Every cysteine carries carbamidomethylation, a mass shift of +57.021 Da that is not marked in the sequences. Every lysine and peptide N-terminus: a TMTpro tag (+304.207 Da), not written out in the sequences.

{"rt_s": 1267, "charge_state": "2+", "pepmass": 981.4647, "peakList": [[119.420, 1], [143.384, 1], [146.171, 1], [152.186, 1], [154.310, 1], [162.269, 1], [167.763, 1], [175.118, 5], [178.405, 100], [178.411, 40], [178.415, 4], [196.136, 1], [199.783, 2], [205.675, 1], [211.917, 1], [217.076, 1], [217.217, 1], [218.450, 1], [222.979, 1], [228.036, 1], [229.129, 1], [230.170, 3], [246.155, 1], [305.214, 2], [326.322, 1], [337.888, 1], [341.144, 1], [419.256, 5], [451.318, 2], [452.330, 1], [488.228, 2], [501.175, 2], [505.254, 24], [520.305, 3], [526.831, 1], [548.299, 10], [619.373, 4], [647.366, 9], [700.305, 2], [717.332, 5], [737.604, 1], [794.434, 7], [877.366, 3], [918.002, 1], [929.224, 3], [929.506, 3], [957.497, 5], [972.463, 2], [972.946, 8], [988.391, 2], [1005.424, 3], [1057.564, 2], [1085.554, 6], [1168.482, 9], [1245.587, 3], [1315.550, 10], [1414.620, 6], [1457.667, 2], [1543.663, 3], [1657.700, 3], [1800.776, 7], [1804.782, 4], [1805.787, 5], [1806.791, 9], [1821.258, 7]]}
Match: NEVFYQCPDQMAR, confident
Mods: only the fixed ones | Formula: C78[13C]7H129N21[15N]2O26S2 | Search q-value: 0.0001 | Protein: F-box only protein 3 (FBXO3, Q9UK99) | Residues: 219-231 | Observed mass: 1960.915 Da | Stretches of unproven order: P8-D9, Q10-M11
Fragment assignments: 175.118 (y(1)), 229.129 (y(2)-NH3), 246.155 (y(2)), 305.214 (tag ion), 341.144 (int PDQ), 419.256 (b(1)), 488.228 (y(4)-NH3), 501.175 (int QCPD), 505.254 (y(4)), 520.305 (a(2)), 548.299 (b(2)), 619.373 (a(3)), 647.366 (b(3)), 700.305 (y(6)-NH3), 717.332 (y(6)), 794.434 (b(4)), 877.366 (y(7)), 929.506 (a(5)), 957.497 (b(5)), 972.463 (parent-H2O 2+), 972.946 (parent-NH3 2+), 988.391 (y(8)-NH3), 1005.424 (y(8)), 1057.564 (a(6)), 1085.554 (b(6)), 1168.482 (y(9)), 1245.587 (b(7)), 1315.550 (y(10)), 1414.620 (y(11)), 1457.667 (b(9)), 1543.663 (y(12))

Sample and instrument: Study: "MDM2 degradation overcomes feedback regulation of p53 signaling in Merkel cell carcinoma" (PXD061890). Sample organism: Homo sapiens. Enzymatic digestion was performed using trypsin. Instrument: Orbitrap Fusion Lumos (fragmentation by HCD).